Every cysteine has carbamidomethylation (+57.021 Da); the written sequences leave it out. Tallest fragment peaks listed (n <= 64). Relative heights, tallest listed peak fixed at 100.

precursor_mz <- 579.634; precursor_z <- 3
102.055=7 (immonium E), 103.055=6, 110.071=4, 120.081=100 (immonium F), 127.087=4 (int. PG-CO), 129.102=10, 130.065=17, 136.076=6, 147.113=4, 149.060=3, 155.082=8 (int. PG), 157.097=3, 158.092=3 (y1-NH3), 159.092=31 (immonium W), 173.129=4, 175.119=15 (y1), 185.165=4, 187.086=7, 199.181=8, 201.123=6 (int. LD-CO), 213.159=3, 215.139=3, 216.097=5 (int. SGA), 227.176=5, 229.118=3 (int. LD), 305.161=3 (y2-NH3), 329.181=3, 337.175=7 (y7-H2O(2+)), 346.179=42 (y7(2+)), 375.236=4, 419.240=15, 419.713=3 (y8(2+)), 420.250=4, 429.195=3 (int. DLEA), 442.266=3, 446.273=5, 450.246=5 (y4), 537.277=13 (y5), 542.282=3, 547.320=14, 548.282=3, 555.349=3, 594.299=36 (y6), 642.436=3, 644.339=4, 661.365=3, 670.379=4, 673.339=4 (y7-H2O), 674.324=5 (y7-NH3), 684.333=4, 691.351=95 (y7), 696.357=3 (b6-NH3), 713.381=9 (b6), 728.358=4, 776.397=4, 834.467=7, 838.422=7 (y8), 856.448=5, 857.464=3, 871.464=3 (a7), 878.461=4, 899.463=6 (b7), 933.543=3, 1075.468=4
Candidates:
- [Carbamyl]-KLDLEAWFPGSGAFR - 99%
Modifications: carbamylation on the N-terminus; Formula: C81H117N21O22; Explained intensity: 69%; Protein: Serine--tRNA ligase, cytoplasmic (SARS1, P49591); Precursor neutral mass: 1735.880 Da; Order not shown by the fragments: K1-A6, G12-F14

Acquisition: The biological source of the sample is Homo sapiens. The sample: material: cell line; strain: SNU119. Proteins were digested with trypsin. Fragmentation mode: HCD.